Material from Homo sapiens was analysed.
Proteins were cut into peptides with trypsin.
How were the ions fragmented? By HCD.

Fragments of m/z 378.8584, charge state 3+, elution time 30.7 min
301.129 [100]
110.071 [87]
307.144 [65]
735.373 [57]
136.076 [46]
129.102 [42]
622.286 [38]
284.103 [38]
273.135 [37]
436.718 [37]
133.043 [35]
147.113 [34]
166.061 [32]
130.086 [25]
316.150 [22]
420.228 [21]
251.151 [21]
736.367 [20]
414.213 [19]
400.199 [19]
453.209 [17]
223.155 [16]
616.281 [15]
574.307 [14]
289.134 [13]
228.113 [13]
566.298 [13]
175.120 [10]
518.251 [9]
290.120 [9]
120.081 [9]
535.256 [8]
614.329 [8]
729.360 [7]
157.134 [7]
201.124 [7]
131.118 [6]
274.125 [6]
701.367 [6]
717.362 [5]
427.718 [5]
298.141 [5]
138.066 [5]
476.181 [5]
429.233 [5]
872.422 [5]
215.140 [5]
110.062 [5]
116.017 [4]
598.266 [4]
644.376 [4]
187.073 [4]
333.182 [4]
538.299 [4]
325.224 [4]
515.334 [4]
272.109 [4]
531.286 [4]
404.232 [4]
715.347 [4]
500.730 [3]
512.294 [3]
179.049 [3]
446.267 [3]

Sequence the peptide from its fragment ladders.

The precursor at m/z 378.8584, charge 3+, has a neutral mass of 1133.553 Da.

Reading from the C-terminal end, the y series starts at water plus a proton (19.018):
y1 147.113: +128.095 = K
y2 307.144: +160.031 = C(+57.02)
y3 420.228: +113.084 = L/I
y4 535.256: +115.028 = D
y5 622.286: +87.030 = S
y6 735.373: +113.087 = L/I
y7 872.422: +137.049 = H
What is left from the last y ion to MH+: 262.14 = perhaps V + Y (order unknown)

b fragments, read from the N-terminus, starting with one proton (1.007):
b ion 400.199: +399.192 = residues left unassigned
b ion 715.347: +315.148 = residues left unassigned
The whole peptide (MH+ - H2O) lies 401.20 above the last b ion, matching residues left unassigned

What the steps support is (262.14 Da)HLSDLC(+57.02)K; they leave the rest open. Each L may be isoleucine.

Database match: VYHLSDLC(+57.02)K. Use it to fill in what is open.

262.14: VY, 262.132 by calculation
Calculated mass 1133.554 Da; observed 1133.553 Da.

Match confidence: 99%
Identified fragments: 110.071: imm H, 129.102: y1-H2O, 130.086: y1-NH3, 133.043: imm C(cam), 136.076: imm Y, 147.113: y1, 201.124: internal LS, 223.155: internal HL-CO, 251.151: internal HL, 273.135: internal YH-CO, 289.134: y2-H2O, 290.120: y2-NH3, 298.141: internal LSD-H2O, 301.129: internal YH, 307.144: y2, 316.150: internal LSD, 400.199: b3, 414.213: internal YHL, 420.228: y3, 427.718: y7-H2O^2, 429.233: internal LSDL, 436.718: y7^2, 453.209: internal HLSD, 476.181: internal SDLC(+57.02), 518.251: y8^2, 535.256: y4, 622.286: y5, 715.347: b6, 717.362: y6-H2O, 735.373: y6, 872.422: y7